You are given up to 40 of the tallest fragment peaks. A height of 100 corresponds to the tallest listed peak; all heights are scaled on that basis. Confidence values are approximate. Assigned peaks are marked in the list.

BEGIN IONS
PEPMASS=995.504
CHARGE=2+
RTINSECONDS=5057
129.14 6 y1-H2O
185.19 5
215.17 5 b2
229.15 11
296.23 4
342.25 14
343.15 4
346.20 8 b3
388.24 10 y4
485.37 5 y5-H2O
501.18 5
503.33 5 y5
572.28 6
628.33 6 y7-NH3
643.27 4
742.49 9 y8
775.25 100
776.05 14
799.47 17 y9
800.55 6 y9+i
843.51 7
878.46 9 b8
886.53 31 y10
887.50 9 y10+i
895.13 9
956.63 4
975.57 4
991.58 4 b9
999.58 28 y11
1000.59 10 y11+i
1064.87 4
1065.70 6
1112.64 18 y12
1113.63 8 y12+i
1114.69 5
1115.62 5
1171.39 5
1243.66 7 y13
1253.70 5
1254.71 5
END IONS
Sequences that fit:
1. VDMLSSNMIISGPAADLGAK [almost certain, 99%]
Elemental formula: C84H144N22O29S2
Matched intensity: 47%
Cleavages seen: 10 of 19
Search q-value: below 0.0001
Observed mass: 1988.993 Da
Stretches of unproven order: V1-D2, L4-N7, P13-A15, L17-K20

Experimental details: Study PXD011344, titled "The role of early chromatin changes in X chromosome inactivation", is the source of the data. The sample was taken from Mus musculus. Nuclear extracts, anti-FLAG M2 magnetic bead IP, on-bead trypsin/LysC digestion, C18 StageTip desalting; nano-LC on 50 cm C18 column, 100 min gradient, Orbitrap Fusion with HCD fragmentation and ion trap MS2; label-free quantification. Sample conditions: strain: TX1072 female embryonic stem cell line or derived clone; material: embryonic stem cell nuclear extract; extract: anti-FLAG immunoprecipitation, on-bead digest. Protein digestion was performed with trypsin. Acquired on Orbitrap Fusion with HCD. The fragment scans are low resolution (about ±0.5 m/z).